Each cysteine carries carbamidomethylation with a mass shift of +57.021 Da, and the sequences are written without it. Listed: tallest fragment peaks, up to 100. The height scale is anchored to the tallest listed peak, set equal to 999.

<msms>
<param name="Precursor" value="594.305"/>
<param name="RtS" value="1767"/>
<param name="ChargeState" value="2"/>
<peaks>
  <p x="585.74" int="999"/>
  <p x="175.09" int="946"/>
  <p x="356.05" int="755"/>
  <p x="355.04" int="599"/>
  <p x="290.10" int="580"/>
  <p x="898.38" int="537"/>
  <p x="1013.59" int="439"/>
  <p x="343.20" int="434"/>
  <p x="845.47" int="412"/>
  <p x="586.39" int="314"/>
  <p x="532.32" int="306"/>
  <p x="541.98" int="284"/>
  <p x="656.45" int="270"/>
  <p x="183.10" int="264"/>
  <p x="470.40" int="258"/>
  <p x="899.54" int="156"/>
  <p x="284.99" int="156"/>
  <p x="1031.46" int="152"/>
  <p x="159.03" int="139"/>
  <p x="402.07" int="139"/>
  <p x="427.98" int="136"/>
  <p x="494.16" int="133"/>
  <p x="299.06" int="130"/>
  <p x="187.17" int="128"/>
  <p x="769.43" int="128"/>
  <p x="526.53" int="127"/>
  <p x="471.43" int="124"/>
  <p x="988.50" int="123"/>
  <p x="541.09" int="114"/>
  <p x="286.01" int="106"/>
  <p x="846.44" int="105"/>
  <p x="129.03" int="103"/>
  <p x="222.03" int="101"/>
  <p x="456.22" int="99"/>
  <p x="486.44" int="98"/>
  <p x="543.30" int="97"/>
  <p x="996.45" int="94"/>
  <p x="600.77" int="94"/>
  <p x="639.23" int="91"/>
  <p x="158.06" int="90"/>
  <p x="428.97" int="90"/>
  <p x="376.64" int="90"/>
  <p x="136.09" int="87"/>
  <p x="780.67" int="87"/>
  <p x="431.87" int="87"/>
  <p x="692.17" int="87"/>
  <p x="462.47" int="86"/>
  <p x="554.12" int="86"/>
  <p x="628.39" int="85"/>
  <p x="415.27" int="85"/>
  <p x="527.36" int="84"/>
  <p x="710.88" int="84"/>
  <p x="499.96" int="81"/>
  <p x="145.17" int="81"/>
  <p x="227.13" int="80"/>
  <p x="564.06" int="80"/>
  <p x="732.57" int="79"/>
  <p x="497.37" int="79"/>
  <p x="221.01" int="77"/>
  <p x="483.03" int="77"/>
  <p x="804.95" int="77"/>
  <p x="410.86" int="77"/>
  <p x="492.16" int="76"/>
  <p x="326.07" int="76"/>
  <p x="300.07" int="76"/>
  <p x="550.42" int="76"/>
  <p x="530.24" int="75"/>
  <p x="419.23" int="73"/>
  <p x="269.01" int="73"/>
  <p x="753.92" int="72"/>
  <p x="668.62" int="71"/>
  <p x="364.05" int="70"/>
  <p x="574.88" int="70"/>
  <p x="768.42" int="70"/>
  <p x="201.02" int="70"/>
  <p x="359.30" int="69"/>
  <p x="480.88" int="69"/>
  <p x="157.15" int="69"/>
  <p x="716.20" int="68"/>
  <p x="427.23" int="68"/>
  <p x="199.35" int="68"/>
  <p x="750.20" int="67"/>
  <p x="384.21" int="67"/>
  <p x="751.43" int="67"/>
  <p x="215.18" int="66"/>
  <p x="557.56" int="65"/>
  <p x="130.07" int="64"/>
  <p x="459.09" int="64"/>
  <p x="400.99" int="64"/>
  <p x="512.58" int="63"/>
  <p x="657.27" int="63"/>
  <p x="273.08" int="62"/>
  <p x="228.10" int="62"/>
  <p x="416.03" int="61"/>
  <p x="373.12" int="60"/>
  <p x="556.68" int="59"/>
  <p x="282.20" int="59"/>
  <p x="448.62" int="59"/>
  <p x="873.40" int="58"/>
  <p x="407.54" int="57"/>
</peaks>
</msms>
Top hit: RADIAEIEDR (secure, 99%)
Mods: none
Theoretical neutral mass: 1186.5942 Da
Share of listed intensity explained: 44%
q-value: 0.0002
Observed mass: 1186.595 Da
Residues whose order the peaks leave open: A5-E6
Identified fragments:
129.03: a1+
157.15: y1-H2O+
158.06: y1-NH3+
175.09: y1+
273.08: y2-NH3+
290.10: y2+
326.07: b3-NH3+
343.20: b3+
419.23: y3+
456.22: b4+
480.88: y8++
532.32: y4+
585.74: parent-H2O++
628.39: a6+
639.23: b6-NH3+
656.45: b6+
657.27: b6+ isotope
769.43: b7+
845.47: y7+
846.44: y7+ isotope
898.38: b8+
899.54: b8+ isotope
996.45: b9-NH3+
1013.59: b9+
1031.46: y9+

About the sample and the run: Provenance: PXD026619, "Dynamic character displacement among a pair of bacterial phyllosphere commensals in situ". Species in the dataset: Rhizobium sp. Leaf68 and Sphingomonas sp. Leaf257. Digestion of the proteins employed trypsin. Instrument: Orbitrap Fusion (fragmentation by HCD). MS2 resolution: low (0.5 m/z tolerance).